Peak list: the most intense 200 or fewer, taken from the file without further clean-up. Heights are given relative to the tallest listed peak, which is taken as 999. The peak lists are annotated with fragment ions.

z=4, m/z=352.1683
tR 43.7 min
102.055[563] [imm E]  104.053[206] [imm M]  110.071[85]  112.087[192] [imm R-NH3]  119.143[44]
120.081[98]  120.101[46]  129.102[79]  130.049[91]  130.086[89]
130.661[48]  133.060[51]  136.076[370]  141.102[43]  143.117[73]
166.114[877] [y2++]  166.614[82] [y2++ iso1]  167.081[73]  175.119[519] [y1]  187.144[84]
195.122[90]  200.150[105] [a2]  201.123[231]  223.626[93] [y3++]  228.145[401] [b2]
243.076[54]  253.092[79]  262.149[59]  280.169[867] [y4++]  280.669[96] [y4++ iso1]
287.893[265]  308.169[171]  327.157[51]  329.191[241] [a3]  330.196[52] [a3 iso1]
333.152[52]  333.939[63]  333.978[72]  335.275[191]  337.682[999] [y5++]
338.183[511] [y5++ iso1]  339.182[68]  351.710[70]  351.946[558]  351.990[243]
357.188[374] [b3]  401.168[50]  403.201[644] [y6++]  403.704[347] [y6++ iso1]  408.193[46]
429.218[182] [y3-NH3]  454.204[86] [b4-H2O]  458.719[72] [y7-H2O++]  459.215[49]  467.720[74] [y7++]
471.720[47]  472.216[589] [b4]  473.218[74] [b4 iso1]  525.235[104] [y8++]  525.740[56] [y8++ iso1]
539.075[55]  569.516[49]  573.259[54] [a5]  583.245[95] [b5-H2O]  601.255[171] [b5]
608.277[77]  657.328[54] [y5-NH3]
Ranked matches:
1) RAEDEMDLDRR (0.99)
Precursor error: +1.8 ppm | Protein: Adenine DNA glycosylase (MUTYH, Q9UIF7) | Taxon: Homo sapiens | Neutral mass: 1404.644 Da | Stretches of unproven order: R1-A2

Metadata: The analysed material came from Homo sapiens. The sample: material: colorectal tissue, microdissected cells (FFPE); clinical group: adenoma. enzyme=trypsin. The method of fragmentation was HCD.